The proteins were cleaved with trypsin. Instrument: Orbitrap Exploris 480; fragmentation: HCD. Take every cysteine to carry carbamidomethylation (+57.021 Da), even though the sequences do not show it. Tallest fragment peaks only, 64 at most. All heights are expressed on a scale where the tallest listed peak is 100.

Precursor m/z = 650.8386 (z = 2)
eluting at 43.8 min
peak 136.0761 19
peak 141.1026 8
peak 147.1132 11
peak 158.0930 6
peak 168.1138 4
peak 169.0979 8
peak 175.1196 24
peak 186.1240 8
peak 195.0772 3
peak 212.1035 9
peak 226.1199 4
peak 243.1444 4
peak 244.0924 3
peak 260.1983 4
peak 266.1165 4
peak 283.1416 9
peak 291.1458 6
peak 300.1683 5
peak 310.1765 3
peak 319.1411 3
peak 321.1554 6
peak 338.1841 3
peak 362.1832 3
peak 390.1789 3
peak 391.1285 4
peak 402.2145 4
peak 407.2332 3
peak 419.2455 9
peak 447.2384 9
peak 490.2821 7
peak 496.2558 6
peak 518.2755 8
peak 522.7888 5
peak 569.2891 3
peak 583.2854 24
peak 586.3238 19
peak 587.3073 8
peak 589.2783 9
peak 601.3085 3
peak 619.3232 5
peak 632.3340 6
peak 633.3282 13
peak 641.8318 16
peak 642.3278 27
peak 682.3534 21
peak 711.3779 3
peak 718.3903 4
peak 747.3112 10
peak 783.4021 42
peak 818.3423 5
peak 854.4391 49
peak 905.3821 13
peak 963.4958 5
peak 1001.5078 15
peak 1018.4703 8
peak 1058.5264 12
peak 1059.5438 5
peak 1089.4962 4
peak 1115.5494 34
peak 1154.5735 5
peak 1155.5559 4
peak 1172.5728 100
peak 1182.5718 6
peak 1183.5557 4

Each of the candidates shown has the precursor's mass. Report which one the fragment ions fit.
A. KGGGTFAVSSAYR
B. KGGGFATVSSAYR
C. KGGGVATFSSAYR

It's B: KGGGFATVSSAYR.

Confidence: firm
Annotation: y1 175.12, y2 338.18, y4 496.26, y5 583.29, y6 682.35, y7 783.40, y8 854.44, y9 1001.51, y10 1058.53, y11 1115.55, y12 1172.57, b2 186.12, b3 243.14, b4 300.17, b5 447.24, b6 518.28, b7 619.32, b8 718.39, b11 963.50, y1-NH3 158.09, y2-NH3 321.16, y12-H2O 1154.57, y12-NH3 1155.56, b2-H2O 168.11, b2-NH3 169.10, b3-NH3 226.12, b4-NH3 283.14, b7-H2O 601.31, a6 490.28, prec-H2O 2+ 641.83, prec-NH3 2+ 642.33, int. GGGF 319.14, imm Y 136.08